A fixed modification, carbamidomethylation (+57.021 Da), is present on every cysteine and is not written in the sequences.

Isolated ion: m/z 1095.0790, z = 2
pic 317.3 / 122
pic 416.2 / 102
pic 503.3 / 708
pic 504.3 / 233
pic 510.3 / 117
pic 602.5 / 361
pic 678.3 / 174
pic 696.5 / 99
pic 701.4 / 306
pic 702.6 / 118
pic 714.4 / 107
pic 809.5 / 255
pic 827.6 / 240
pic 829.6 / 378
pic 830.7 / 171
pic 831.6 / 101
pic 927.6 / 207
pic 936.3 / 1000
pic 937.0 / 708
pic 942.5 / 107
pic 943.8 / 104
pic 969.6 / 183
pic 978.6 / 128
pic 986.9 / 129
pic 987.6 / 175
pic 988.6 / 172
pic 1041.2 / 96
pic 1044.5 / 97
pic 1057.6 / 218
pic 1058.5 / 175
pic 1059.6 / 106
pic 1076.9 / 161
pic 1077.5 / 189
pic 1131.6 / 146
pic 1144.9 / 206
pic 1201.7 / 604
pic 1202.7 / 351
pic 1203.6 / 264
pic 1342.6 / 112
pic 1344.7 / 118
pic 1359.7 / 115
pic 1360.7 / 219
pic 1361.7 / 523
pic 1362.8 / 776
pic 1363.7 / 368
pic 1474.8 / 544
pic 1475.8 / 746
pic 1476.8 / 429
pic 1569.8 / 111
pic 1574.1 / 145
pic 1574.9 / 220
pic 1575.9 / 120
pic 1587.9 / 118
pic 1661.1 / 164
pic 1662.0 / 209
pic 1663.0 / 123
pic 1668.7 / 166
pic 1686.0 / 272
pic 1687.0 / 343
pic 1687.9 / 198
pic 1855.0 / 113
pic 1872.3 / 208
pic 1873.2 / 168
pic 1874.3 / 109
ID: DTTPLSVLCGSDIQ(+0.98)VVSVGIK
Reliability: 50%
Runners-up: DTTPLSVLCGSDIQVVSVGIK with an M+1 precursor, probability 35%; none of these, probability 15%
The extra dalton could be deamidation or an isotope peak.
Observed mass: 2188.143 Da
Assigned peaks (top candidate):
pic 317.3 / 122 = y3
pic 416.2 / 102 = y4
pic 503.3 / 708 = y5
pic 504.3 / 233 = y5 13C
pic 510.3 / 117 = b5-H2O
pic 602.5 / 361 = y6
pic 678.3 / 174 = ?
pic 696.5 / 99 = b7-H2O
pic 701.4 / 306 = y7
pic 702.6 / 118 = y7 13C
pic 714.4 / 107 = b7
pic 809.5 / 255 = b8-H2O
pic 827.6 / 240 = b8
pic 829.6 / 378 = ?
pic 830.7 / 171 = ?
pic 831.6 / 101 = ?
pic 927.6 / 207 = ?
pic 936.3 / 1000 = y18++
pic 937.0 / 708 = ?
pic 942.5 / 107 = ?
pic 943.8 / 104 = y9
pic 969.6 / 183 = b9-H2O
pic 978.6 / 128 = ?
pic 986.9 / 129 = ?
pic 987.6 / 175 = b9
pic 988.6 / 172 = ?
pic 1041.2 / 96 = ?
pic 1044.5 / 97 = b10
pic 1057.6 / 218 = ?
pic 1058.5 / 175 = ?
pic 1059.6 / 106 = ?
pic 1076.9 / 161 = ?
pic 1077.5 / 189 = ?
pic 1131.6 / 146 = b11
pic 1144.9 / 206 = ?
pic 1201.7 / 604 = ?
pic 1202.7 / 351 = ?
pic 1203.6 / 264 = ?
pic 1342.6 / 112 = ?
pic 1344.7 / 118 = y13-H2O
pic 1359.7 / 115 = b13
pic 1360.7 / 219 = ?
pic 1361.7 / 523 = ?
pic 1362.8 / 776 = y13
pic 1363.7 / 368 = y13 13C
pic 1474.8 / 544 = ?
pic 1475.8 / 746 = y14
pic 1476.8 / 429 = y14 13C
pic 1569.8 / 111 = b15-H2O
pic 1574.1 / 145 = ?
pic 1574.9 / 220 = y15
pic 1575.9 / 120 = y15 13C
pic 1587.9 / 118 = b15
pic 1661.1 / 164 = ?
pic 1662.0 / 209 = y16
pic 1663.0 / 123 = y16 13C
pic 1668.7 / 166 = b16-H2O
pic 1686.0 / 272 = ?
pic 1687.0 / 343 = b16
pic 1687.9 / 198 = b16 13C
pic 1855.0 / 113 = b18-H2O or y18-NH3
pic 1872.3 / 208 = y18
pic 1873.2 / 168 = y18 13C
pic 1874.3 / 109 = ?

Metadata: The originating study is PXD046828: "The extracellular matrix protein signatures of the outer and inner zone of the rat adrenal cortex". Material from Rattus norvegicus was analysed. Sample conditions: strain: Sprague-Dawley; extract: decellularized extracellular matrix; sex: female. Enzyme: trypsin. Fragmentation: CID; instrument: LTQ Orbitrap Velos. Fragment tolerance: 0.5 m/z.